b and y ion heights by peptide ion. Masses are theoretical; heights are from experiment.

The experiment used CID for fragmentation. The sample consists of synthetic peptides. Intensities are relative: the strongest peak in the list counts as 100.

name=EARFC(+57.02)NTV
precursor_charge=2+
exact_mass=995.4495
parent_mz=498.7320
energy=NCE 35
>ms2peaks
mz:201.087 ab:3 (b(2))
mz:219.134 ab:8 (y(2))
mz:252.632 ab:3 (b(4)²⁺)
mz:333.177 ab:5 (y(3))
mz:357.188 ab:8 (b(3))
mz:389.669 ab:3 (b(6)²⁺)
mz:440.193 ab:100 (b(7)²⁺)
mz:640.276 ab:5 (y(5))
mz:664.287 ab:8 (b(5))
mz:778.330 ab:11 (b(6))
mz:796.377 ab:3 (y(6))
mz:879.378 ab:7 (b(7))

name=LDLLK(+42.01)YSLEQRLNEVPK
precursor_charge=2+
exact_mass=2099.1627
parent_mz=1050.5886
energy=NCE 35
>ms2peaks
mz:342.202 ab:6 (b(3))
mz:343.234 ab:10 (y(3))
mz:455.286 ab:2 (b(4))
mz:472.277 ab:3 (y(4))
mz:492.285 ab:2 (y(8)²⁺)
mz:494.789 ab:2 (b(8)²⁺)
mz:586.320 ab:6 (y(5))
mz:613.349 ab:2 (y(10)²⁺)
mz:625.392 ab:9 (b(5))
mz:699.404 ab:4 (y(6))
mz:701.390 ab:5 (b(11)²⁺)
mz:738.396 ab:2 (y(12)²⁺)
mz:757.932 ab:5 (b(12)²⁺)
mz:788.455 ab:12 (b(6))
mz:814.954 ab:13 (b(13)²⁺)
mz:823.449 ab:9 (y(13)²⁺)
mz:855.505 ab:11 (y(7))
mz:875.487 ab:5 (b(7))
mz:879.475 ab:38 (b(14)²⁺)
mz:929.009 ab:8 (b(15)²⁺)
mz:936.533 ab:100 (y(15)²⁺)
mz:977.536 ab:9 (b(16)²⁺)
mz:983.563 ab:24 (y(8))
mz:988.571 ab:11 (b(8))
mz:994.047 ab:5 (y(16)²⁺)
mz:1112.606 ab:14 (y(9))
mz:1117.614 ab:5 (b(9))
mz:1225.690 ab:9 (y(10))
mz:1245.672 ab:3 (b(10))
mz:1312.722 ab:23 (y(11))
mz:1401.774 ab:15 (b(11))
mz:1475.785 ab:18 (y(12))
mz:1514.858 ab:13 (b(12))
mz:1628.901 ab:21 (b(13))
mz:1645.891 ab:5 (y(13))
mz:1757.943 ab:39 (b(14))
mz:1758.975 ab:38 (y(14))
mz:1857.012 ab:100 (b(15))
mz:1954.064 ab:2 (b(16))

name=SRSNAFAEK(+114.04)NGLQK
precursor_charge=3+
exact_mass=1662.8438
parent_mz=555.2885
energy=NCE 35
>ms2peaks
mz:244.140 ab:5 (b(2))
mz:258.630 ab:24 (b(5)²⁺)
mz:275.171 ab:16 (y(2))
mz:280.164 ab:1 (y(5)²⁺)
mz:331.172 ab:3 (b(3))
mz:332.164 ab:8 (b(6)²⁺)
mz:367.683 ab:9 (b(7)²⁺)
mz:388.255 ab:12 (y(3))
mz:401.233 ab:41 (y(6)²⁺)
mz:432.204 ab:7 (b(8)²⁺)
mz:445.215 ab:51 (b(4))
mz:465.754 ab:26 (y(7)²⁺)
mz:501.272 ab:59 (y(8)²⁺)
mz:516.253 ab:82 (b(5))
mz:559.320 ab:5 (y(5))
mz:574.807 ab:10 (y(9)²⁺)
mz:610.325 ab:13 (y(10)²⁺)
mz:638.805 ab:10 (b(11)²⁺)
mz:663.321 ab:100 (b(6))
mz:667.347 ab:4 (y(11)²⁺)
mz:695.347 ab:37 (b(12)²⁺)
mz:710.863 ab:13 (y(12)²⁺)
mz:734.358 ab:90 (b(7))
mz:759.376 ab:82 (b(13)²⁺)
mz:801.458 ab:34 (y(6))
mz:863.401 ab:51 (b(8))
mz:930.500 ab:30 (y(7))
mz:1001.537 ab:23 (y(8))
mz:1105.538 ab:2 (b(9))
mz:1148.606 ab:1 (y(9))
mz:1219.643 ab:2 (y(10))

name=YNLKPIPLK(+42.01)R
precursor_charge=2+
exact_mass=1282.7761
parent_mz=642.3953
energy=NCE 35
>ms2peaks
mz:278.114 ab:23 (b(2))
mz:345.224 ab:2 (y(2))
mz:383.253 ab:3 (y(6)²⁺)
mz:391.198 ab:12 (b(3))
mz:447.300 ab:7 (y(7)²⁺)
mz:458.309 ab:3 (y(3))
mz:470.287 ab:1 (b(8)²⁺)
mz:503.842 ab:3 (y(8)²⁺)
mz:519.293 ab:3 (b(4))
mz:555.361 ab:10 (y(4))
mz:560.864 ab:2 (y(9)²⁺)
mz:668.445 ab:2 (y(5))
mz:729.429 ab:5 (b(6))
mz:765.498 ab:100 (y(6))
mz:893.593 ab:7 (y(7))
mz:939.566 ab:1 (b(8))
mz:1006.677 ab:2 (y(8))
mz:1109.672 ab:2 (b(9))

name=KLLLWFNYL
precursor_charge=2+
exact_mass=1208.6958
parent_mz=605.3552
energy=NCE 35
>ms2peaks
mz:242.186 ab:2 (b(2))
mz:409.208 ab:7 (y(3))
mz:458.276 ab:2 (b(7)²⁺)
mz:468.354 ab:66 (b(4))
mz:539.808 ab:66 (b(8)²⁺)
mz:556.277 ab:56 (y(4))
mz:654.434 ab:100 (b(5))
mz:742.356 ab:41 (y(5))
mz:801.502 ab:26 (b(6))
mz:855.440 ab:16 (y(6))
mz:915.545 ab:34 (b(7))
mz:968.524 ab:4 (y(7))
mz:1078.608 ab:41 (b(8))

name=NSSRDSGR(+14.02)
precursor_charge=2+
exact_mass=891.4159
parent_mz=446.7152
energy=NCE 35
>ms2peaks
mz:189.135 ab:14 (y(1))
mz:202.082 ab:6 (b(2))
mz:246.156 ab:6 (y(2))
mz:289.114 ab:1 (b(3))
mz:302.662 ab:6 (y(5)²⁺)
mz:333.188 ab:100 (y(3))
mz:346.178 ab:9 (y(6)²⁺)
mz:352.652 ab:2 (b(7)²⁺)
mz:389.694 ab:10 (y(7)²⁺)
mz:560.242 ab:90 (b(5))
mz:647.274 ab:3 (b(6))
mz:704.296 ab:16 (b(7))
mz:778.380 ab:1 (y(7))

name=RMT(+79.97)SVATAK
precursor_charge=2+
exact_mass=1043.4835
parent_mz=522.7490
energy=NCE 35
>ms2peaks
mz:218.150 ab:10 (y(2))
mz:288.149 ab:17 (b(2))
mz:319.198 ab:17 (y(3))
mz:379.178 ab:4 (y(7)²⁺)
mz:390.235 ab:16 (y(4))
mz:414.178 ab:3 (b(7)²⁺)
mz:444.698 ab:3 (y(8)²⁺)
mz:449.696 ab:3 (b(8)²⁺)
mz:469.163 ab:14 (b(3))
mz:489.303 ab:13 (y(5))
mz:556.195 ab:2 (b(4))
mz:576.335 ab:100 (y(6))
mz:655.263 ab:9 (b(5))
mz:726.300 ab:19 (b(6))
mz:757.349 ab:9 (y(7))
mz:827.348 ab:3 (b(7))
mz:888.390 ab:2 (y(8))
mz:898.385 ab:9 (b(8))